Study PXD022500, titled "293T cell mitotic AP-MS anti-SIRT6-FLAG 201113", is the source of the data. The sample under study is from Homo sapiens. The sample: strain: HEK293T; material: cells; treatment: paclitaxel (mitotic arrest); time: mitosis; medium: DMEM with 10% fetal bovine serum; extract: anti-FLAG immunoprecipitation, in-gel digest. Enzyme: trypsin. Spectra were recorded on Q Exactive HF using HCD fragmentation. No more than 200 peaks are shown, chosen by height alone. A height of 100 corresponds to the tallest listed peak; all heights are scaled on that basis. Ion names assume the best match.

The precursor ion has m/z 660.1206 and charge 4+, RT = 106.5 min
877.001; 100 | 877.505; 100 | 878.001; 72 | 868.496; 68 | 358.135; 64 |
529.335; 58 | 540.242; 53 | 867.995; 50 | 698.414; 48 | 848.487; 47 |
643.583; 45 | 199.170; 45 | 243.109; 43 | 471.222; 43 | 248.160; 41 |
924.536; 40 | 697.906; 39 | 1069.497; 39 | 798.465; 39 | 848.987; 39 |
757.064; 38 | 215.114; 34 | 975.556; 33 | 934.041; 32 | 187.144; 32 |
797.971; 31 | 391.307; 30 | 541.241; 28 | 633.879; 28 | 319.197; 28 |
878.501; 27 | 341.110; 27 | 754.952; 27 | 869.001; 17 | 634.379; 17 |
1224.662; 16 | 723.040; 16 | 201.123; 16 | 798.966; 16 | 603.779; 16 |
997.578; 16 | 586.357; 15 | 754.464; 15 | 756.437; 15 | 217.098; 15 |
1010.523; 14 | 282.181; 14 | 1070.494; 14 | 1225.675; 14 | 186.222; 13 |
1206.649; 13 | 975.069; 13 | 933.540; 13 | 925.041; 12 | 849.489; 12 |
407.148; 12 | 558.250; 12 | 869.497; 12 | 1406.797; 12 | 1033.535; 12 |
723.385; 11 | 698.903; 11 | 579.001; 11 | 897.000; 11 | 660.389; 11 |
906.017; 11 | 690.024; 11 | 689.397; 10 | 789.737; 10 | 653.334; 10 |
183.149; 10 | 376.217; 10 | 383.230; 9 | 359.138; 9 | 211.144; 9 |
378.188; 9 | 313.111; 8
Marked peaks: 248.160 = y2, 319.197 = y3, 529.335 = y5, 997.578 = y10, 633.879 = y12 2+, 697.906 = y13 2+, 754.464 = y14 2+, 797.971 = y15 2+, 848.487 = y16 2+, 877.001 = y17 2+, 933.540 = y18 2+, 243.109 = b2, 358.135 = b3, 471.222 = b4, 558.250 = b5, 689.397 = y13-NH3 2+, 867.995 = y17-H2O 2+, 868.496 = y17-NH3 2+, 924.536 = y18-H2O 2+, 975.069 = y19-H2O 2+, 975.556 = y19-NH3 2+, 341.110 = b3-NH3, 540.242 = b5-H2O, 653.334 = b6-H2O, 215.114 = a2, 183.149 = int LP-CO, 201.123 = int LS, 211.144 = int LP, 282.181 = int PLA, 383.230 = int PLAT, 359.138 = b3 M+1, 541.241 = b5-H2O M+1, 634.379 = y12 2+ M+1, 698.414 = y13 2+ M+1, 798.465 = y15 2+ M+1, 798.966 = y15 2+ M+2, 848.987 = y16 2+ M+1, 849.489 = y16 2+ M+2, 869.001 = y17-NH3 2+ M+1, 869.497 = y17-NH3 2+ M+2, 877.505 = y17 2+ M+1, 878.001 = y17 2+ M+2, 878.501 = y17 2+ M+3, 925.041 = y18-H2O 2+ M+1
Interpretation: [Carbamidomethyl]-NADLSITLGTSLQIRPSGNLPLATK
Assignment confidence: fair
Other candidates: none close